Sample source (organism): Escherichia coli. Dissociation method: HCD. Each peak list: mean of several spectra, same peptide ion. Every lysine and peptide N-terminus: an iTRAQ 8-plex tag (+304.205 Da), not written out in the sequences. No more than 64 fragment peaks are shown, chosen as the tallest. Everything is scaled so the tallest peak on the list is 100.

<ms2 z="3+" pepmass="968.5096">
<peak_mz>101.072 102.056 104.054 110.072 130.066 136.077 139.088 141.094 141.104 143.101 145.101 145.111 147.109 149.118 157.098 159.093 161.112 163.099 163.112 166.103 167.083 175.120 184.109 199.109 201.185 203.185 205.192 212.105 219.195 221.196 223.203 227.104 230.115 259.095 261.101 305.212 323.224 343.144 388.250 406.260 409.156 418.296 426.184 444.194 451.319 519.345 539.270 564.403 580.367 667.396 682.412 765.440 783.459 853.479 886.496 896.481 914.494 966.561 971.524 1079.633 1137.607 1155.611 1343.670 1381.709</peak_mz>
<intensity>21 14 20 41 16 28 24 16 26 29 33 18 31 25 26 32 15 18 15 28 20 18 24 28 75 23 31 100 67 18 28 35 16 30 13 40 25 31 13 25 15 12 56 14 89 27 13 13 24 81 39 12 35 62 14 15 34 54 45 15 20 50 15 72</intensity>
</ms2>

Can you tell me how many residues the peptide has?
20 residues long.

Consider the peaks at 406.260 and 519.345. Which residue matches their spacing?
Between the peaks lies a gap of 113.085, matching leucine or isoleucine (L/I), for which the residue mass is 113.084.

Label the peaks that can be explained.
451.319 y1 +K; 580.367 y2 +E; 667.396 y3 +S; 853.479 y4 +W; 966.561 y5 +L; 1079.633 y6 +I; 406.260 b1 +T; 519.345 b2 +L; 682.412 b3 +Y; 783.459 b4 +T; 914.494 b5 +M; 971.524 b6 +G; 1155.611 b8 +PS; 1381.709 b10 +PE; 765.440 b4-H2O; 896.481 b5-H2O; 1137.607 b8-H2O; 886.496 a5; 343.144 int PNM; 444.194 int PNMT; 102.056 imm. E; 104.054 imm. M; 136.077 imm. Y; 159.093 imm. W; 305.212 whole tag

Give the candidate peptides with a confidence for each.
TLYTMGPSPEPNMTILWSEK (prob. 99%)